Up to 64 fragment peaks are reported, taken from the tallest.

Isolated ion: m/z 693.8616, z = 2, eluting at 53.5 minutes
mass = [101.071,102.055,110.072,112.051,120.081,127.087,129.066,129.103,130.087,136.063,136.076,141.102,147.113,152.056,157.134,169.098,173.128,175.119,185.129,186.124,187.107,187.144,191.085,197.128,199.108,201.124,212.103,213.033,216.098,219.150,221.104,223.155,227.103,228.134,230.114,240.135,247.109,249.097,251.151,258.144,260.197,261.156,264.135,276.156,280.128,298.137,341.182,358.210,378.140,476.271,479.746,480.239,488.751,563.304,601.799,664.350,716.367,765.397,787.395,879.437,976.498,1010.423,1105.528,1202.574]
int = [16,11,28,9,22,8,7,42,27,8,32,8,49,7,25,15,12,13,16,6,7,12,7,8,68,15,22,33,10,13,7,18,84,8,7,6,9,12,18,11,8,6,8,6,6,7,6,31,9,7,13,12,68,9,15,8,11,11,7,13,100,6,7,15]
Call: IAPEPNTTSSLEK
P(correct): 0.99
Explained intensity: 41%
Residues the ladder does not order: I1-A2, S10-L11
Fragment annotation:
  102.055 immonium E
  129.103 y1-H2O
  130.087 y1-NH3
  147.113 y1
  157.134 a2
  185.129 b2
  258.144 y2-H2O
  276.156 y2
  476.271 y4
  479.746 y9-H2O^2
  480.239 y9-NH3^2
  488.751 y9^2
  563.304 y5
  601.799 y11^2
  664.350 y6
  765.397 y7
  879.437 y8
  976.498 y9
  1105.528 y10
  1202.574 y11

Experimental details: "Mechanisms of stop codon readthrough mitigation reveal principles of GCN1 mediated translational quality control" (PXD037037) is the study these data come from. Organisms in this study: Caenorhabditis elegans and Homo sapiens. Proteins were subjected to digestion with trypsin. Fragment spectra were generated by HCD and measured on Q Exactive HF.